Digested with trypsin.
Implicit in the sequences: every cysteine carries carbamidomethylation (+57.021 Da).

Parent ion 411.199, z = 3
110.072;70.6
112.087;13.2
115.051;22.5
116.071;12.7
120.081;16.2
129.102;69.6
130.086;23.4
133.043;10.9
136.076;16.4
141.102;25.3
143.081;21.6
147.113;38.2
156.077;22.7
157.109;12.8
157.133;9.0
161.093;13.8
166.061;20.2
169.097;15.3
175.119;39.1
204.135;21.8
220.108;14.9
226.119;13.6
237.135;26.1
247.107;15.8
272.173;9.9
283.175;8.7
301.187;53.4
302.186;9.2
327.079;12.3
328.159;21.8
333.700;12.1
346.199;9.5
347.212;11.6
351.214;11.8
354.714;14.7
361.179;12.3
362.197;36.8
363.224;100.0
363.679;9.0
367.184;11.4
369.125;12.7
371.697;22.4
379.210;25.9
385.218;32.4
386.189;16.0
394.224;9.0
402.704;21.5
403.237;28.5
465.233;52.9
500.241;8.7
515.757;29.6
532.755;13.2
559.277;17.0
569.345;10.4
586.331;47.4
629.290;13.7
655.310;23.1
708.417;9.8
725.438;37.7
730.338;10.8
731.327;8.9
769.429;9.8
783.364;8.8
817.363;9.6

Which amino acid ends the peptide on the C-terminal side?
Residue: lysine (K).

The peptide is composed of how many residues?
A total of 12 residues.

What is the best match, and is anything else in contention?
{"GGSTCSRPQPGK": 0.99}

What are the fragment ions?
y1 at 147.113 | y2 at 204.135 | y3 at 301.187 | y7 at 769.429 | y7²⁺ at 385.218 | y8²⁺ at 465.233 | y9²⁺ at 515.757 | y10²⁺ at 559.277 | b2 at 115.051 | y1-H2O at 129.102 | y1-NH3 at 130.086 | y3-H2O at 283.175 | immonium R-NH3 at 112.087 | immonium C(cam) at 133.043

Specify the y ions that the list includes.
y1, y2, y3, y7, y8, y9 and y10.